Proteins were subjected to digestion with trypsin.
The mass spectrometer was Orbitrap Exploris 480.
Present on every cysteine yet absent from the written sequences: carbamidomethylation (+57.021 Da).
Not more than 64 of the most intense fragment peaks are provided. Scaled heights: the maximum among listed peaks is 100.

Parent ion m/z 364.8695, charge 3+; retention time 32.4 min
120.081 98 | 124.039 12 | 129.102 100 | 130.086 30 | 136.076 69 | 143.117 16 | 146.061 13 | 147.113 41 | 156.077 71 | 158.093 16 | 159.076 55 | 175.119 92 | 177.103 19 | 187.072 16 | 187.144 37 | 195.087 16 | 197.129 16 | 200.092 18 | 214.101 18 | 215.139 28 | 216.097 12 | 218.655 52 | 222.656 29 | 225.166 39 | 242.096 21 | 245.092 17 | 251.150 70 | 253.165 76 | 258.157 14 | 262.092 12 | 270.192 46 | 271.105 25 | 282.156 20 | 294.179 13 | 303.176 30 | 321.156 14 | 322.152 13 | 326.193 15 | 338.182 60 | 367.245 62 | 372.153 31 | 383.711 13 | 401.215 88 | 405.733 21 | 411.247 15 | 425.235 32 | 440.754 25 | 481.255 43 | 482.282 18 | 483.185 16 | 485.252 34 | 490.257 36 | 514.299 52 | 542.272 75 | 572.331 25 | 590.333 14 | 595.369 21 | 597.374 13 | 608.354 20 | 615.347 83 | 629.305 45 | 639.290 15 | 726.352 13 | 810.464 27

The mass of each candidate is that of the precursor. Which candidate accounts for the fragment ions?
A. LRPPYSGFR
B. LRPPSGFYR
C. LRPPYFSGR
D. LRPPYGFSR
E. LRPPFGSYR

LRPPSGFYR, listed as B. Matched b and y ions: 6 for A, 10 for B, 6 for C, 6 for D and 7 for E.

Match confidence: almost certain
Peak annotations: 120.081 -> imm. F | 136.076 -> imm. Y | 158.093 -> y1-NH3 | 175.119 -> y1 | 253.165 -> b2-NH3 | 270.192 -> b2 | 321.156 -> y2-NH3 | 338.182 -> y2 | 367.245 -> b3 | 481.255 -> y8-H2O^2 | 485.252 -> y3 | 490.257 -> y8^2 | 542.272 -> y4 | 590.333 -> b6-H2O | 608.354 -> b6 | 629.305 -> y5 | 726.352 -> y6